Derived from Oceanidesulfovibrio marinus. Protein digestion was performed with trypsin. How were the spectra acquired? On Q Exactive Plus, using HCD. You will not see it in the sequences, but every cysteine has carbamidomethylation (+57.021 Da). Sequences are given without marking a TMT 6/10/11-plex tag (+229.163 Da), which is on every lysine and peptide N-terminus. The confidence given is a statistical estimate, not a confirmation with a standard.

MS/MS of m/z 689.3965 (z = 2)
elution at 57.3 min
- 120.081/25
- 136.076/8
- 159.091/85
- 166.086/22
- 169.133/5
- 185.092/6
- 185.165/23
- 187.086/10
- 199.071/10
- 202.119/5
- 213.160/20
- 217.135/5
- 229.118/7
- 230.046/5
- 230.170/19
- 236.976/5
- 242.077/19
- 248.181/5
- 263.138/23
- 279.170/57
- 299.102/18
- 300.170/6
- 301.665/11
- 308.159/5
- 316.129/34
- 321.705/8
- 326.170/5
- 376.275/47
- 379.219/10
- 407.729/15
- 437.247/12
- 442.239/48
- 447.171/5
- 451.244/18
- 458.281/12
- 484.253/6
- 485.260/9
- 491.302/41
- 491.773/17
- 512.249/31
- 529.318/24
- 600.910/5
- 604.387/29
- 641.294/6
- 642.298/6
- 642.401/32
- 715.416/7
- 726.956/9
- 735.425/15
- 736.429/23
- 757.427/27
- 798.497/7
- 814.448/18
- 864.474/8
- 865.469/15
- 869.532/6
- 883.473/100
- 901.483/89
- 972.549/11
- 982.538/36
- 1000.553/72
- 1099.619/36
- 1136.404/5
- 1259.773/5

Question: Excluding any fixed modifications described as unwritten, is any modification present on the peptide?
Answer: The answer is no.

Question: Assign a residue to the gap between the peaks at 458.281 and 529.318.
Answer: The step is 71.037; alanine (A) has residue mass 71.037 and matches it.

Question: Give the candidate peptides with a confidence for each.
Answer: VEALDGSVVLF
Probability correct: 0.99
Also possible: nothing close

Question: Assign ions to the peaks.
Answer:
* 120.08 = imm F
* 166.09 = y1
* 185.17 = int. VL-CO
* 213.16 = int. VL
* 229.12 = int. LD
* 230.17 = intact tag
* 279.17 = y2
* 458.28 = b2
* 529.32 = b3
* 642.40 = b4
* 757.43 = b5
* 814.45 = b6
* 883.47 = b7-H2O
* 901.48 = b7
* 972.55 = a8
* 982.54 = b8-H2O
* 1000.55 = b8
* 1099.62 = b9

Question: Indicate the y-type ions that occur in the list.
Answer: y1 and y2.

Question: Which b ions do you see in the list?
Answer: b2, b3, b4, b5, b6, b7, b8 and b9.

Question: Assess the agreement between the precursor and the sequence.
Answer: The m/z calculates to 689.3950, so the error is +2.2 ppm.